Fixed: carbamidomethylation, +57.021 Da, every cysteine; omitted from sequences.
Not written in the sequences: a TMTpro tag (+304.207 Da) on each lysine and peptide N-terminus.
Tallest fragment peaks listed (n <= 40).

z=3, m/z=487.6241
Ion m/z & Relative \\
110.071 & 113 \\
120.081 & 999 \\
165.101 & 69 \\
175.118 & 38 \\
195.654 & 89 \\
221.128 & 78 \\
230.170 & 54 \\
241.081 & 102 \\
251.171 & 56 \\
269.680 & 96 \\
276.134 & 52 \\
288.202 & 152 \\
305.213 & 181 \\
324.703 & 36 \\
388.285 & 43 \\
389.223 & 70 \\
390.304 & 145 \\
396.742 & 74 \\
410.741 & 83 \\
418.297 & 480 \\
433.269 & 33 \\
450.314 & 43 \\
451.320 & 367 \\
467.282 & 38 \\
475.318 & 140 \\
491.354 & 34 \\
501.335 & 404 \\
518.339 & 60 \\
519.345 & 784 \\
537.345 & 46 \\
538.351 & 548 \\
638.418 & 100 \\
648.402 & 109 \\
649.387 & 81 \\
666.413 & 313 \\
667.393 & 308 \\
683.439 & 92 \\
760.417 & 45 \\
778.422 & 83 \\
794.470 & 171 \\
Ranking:
  ITFQESK | 0.99
Molecular formula: C54[13C]14H111N11[15N]4O19; Calculated monoisotopic mass: 1459.8532 Da; Intensity explained: 78%; Cleavages seen: 6 of 6; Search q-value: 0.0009; Protein: Omega-amidase NIT2 (NIT2, Q9NQR4); Protein positions: 124-130; Taxon: Homo sapiens; Residues the ladder does not order: none
Peak labels:
120.08,Imm-F
519.35,b2
538.35,y2
418.30,b1
501.34,b2-H2O
451.32,y1
666.41,b3
667.39,y3
305.21,cleaved tag
794.47,b4
390.30,a1
648.40,b3-H2O
638.42,a3
269.68,y2 2+
778.42,y4-NH3
649.39,y3-H2O
389.22,y4-H2O 2+
276.13,FQ internal
491.35,a2

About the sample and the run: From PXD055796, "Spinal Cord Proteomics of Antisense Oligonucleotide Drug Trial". Organism: Homo sapiens. The sample: run type: fraction series; material: spinal cord tissue; extract: high-pH reversed-phase peptide fraction; fraction: 05. The peptides come from proteins digested with trypsin. These are HCD spectra acquired on Orbitrap Astral.